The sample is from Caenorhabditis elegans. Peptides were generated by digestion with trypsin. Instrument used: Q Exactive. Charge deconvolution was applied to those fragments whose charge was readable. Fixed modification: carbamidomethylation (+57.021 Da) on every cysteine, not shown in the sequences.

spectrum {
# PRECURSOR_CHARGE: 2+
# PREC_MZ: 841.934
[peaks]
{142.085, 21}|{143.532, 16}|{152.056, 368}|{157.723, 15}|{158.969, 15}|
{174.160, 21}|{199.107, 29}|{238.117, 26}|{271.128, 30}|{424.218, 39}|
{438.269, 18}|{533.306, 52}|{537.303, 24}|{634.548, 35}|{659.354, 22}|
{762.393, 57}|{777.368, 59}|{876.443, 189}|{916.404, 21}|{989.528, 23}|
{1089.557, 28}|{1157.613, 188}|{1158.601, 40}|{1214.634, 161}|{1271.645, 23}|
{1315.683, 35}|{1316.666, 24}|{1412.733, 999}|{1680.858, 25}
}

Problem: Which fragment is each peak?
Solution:
ion	m/z
y(4)	533.306
y(6)	777.368
y(7)	876.443
y(8)	989.528
y(10)	1157.613
y(11)	1214.634
y(12)	1315.683
y(13)	1412.733
b(1)	142.085
b(2)	271.128
y(14)-H2O(2+)	762.393
int PT	199.107
int PTGPA	424.218
int PTGPAI	537.303

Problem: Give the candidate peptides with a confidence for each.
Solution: [Acetyl]-VEPTGPAIVEDERTK 99%

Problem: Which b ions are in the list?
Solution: b1 and b2.